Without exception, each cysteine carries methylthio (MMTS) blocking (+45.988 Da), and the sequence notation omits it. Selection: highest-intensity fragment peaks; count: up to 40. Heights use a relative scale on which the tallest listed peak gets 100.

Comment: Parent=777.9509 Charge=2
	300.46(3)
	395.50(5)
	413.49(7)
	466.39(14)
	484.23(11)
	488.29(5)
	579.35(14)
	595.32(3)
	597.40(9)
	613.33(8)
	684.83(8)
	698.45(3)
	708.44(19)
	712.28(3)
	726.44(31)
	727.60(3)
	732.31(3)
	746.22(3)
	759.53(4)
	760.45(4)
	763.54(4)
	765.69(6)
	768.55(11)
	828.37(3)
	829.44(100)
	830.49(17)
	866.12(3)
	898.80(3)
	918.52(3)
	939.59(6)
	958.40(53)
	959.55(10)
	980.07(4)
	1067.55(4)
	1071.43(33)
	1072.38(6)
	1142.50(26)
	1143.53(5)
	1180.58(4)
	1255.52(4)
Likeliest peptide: SVLIALEPMLLAER (0.99)
Modifications: none
Mass error: +1.4 ppm
Share of listed intensity explained: 85%
From protein: NADH dehydrogenase [ubiquinone] 1 alpha subcomplex subunit 13 (BEMITA_LOCUS9630, A0A9P0ABS4)
Protein's organism: Bemisia tabaci
Precursor neutral mass: 1553.887 Da
Stretches of unproven order: S1-V2, M9-L10, A12-R14
Labelled peaks: {"466.39": "b(5)-H2O+", "484.23": "b(5)+", "488.29": "y(4)+", "579.35": "b(6)-H2O+", "597.40": "b(6)+", "684.83": "y(12)++", "698.45": "a(7)+", "708.44": "b(7)-H2O+", "726.44": "b(7)+", "727.60": "b(7)+ M+1", "732.31": "y(6)+", "768.55": "p-H2O++", "829.44": "y(7)+", "830.49": "y(7)+ M+1", "958.40": "y(8)+", "959.55": "y(8)+ M+1", "1067.55": "b(10)+", "1071.43": "y(9)+", "1072.38": "y(9)+ M+1", "1142.50": "y(10)+", "1143.53": "y(10)+ M+1", "1180.58": "b(11)+", "1255.52": "y(11)+"}

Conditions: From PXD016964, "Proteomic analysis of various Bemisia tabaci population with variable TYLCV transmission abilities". The origin of the sample is Bemisia tabaci. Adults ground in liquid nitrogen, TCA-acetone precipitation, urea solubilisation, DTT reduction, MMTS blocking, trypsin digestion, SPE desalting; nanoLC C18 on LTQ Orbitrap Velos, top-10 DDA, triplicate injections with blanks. Sample conditions: material: whole adult insects; medium: cotton seedlings. Peptides were produced with trypsin as the protease. Source instrument: LTQ Orbitrap Velos. Fragment m/z values are accurate only to about 0.5.